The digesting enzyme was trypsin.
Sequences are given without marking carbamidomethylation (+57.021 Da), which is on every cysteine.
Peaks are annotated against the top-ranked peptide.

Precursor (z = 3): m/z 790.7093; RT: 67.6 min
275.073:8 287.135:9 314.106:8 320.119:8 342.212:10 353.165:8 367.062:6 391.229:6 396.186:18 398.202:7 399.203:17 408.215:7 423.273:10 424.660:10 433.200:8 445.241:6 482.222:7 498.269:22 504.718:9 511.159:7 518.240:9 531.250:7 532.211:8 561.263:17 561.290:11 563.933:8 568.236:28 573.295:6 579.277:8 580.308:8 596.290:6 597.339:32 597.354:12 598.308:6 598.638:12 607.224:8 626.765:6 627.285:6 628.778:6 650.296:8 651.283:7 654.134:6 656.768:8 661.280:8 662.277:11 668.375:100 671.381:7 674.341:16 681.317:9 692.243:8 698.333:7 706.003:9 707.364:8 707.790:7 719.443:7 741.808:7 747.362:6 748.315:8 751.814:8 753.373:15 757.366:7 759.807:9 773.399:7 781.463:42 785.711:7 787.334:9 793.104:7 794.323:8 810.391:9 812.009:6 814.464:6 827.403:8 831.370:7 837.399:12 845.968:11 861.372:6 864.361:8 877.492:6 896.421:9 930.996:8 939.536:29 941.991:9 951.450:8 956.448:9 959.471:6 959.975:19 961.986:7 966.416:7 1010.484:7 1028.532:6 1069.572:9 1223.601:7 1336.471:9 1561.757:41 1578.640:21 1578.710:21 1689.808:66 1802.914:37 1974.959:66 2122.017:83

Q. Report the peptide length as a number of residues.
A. Peptide length = 21 residues.

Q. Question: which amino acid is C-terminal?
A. R, that is, arginine.

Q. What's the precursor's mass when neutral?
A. 2369.106 Da, which is the difference m/z − 1.00728 multiplied by 3.

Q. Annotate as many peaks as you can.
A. y(3) +HSR at 399.203; y(4) +V at 498.269; y(5) +V at 597.354; y(6) +A at 668.375; y(7) +I at 781.463; y(9) +SA at 939.536; y(14) at 1561.757; y(15) +Q at 1689.808; y(16) +L at 1802.914; y(17)++ +D at 959.471; y(18) +G at 1974.959; y(19) +F at 2122.017; b(3) +TFF at 396.186; b(5) +GD at 568.236; b(6) +L at 681.317; b(8) +QS at 896.421

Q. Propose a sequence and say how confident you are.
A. TFFGDLQSQDYESAIAVVHSR
P(correct): 0.99

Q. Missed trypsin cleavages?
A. No missed sites.

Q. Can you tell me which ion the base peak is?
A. The ion y(6) accounts for m/z 668.375: the last 6 residues (AVVHSR), charge 1+.